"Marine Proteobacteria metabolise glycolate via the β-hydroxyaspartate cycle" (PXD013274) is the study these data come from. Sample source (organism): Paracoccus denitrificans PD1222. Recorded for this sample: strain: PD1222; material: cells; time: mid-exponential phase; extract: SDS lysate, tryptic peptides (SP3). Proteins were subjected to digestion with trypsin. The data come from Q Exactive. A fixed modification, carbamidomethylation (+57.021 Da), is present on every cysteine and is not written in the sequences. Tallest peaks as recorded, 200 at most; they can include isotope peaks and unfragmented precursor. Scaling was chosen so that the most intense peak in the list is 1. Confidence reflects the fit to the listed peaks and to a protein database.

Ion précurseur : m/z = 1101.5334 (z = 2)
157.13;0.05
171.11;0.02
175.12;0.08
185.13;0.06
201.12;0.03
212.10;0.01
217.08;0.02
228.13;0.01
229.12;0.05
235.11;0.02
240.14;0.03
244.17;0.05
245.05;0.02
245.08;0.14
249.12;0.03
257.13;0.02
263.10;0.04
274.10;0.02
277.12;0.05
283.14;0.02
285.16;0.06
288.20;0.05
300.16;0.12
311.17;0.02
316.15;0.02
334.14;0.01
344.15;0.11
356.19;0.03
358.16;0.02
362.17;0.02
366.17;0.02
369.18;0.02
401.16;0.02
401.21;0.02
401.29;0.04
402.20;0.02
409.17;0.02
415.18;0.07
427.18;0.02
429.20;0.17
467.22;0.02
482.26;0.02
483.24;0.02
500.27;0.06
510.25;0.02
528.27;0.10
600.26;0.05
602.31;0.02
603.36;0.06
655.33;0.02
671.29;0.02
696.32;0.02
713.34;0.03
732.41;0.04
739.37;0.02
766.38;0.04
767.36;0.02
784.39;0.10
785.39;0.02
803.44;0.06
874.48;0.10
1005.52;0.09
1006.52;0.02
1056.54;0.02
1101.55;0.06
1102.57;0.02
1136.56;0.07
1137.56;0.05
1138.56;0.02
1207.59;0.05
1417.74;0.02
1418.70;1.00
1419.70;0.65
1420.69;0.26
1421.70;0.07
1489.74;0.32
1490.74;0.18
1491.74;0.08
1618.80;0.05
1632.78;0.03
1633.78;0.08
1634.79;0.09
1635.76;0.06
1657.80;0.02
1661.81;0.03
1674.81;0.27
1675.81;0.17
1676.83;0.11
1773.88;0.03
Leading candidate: ALDEVGQAPNAMMAAEMAIIR, 90%
Elemental formula: C92H156N26O30S3
Theoretical neutral mass: 2201.0643 Da
Explained intensity: 81%
Bonds covered: 16 of 20
From protein: DNA polymerase III subunit gamma/tau (dnaX, A1B872)
Location: 347-367
Residues the ladder does not order: A1-L2, G6-Q7, P9-N10, M17-A18
Fragment ions: 1418.70 [y13], 1419.70 [y13 iso1], 1489.74 [y14], 1674.81 [y16], 1420.69 [y13 iso2], 1490.74 [y14 iso1], 429.20 [b4], 1675.81 [y16 iso1], 245.08 [internal DE], 300.16 [b3], 344.15 [internal DEV], 1676.83 [y16 iso2], 874.48 [y8], 528.27 [b5], 784.39 [b8], 1005.52 [y9], 175.12 [y1], 1491.74 [y14 iso2], 1136.56 [y10], 1421.70 [y13 iso3], 603.36 [y5], 185.13 [b2], 285.16 [internal VGQ], 803.44 [y7], 1137.56 [y10 iso1], 288.20 [y2], 229.12 [internal LD], 157.13 [a2], 1207.59 [y11], 766.38 [b8-18], 401.29 [y3], 732.41 [y6], 713.34 [b7], 356.19 [internal VGQA], 201.12 [internal LD-28], 1773.88 [y17], 401.21 [a4], 358.16 [internal LDE], 1006.52 [y9 iso1], 510.25 [b5-18], 785.39 [b8 iso1], 1138.56 [y10 iso2], 767.36 [b8-17], 1657.80 [y16-17], 257.13 [internal GQA], 283.14 [internal APN], 696.32 [b7-17], 217.08 [internal DE-28], 212.10 [internal PN]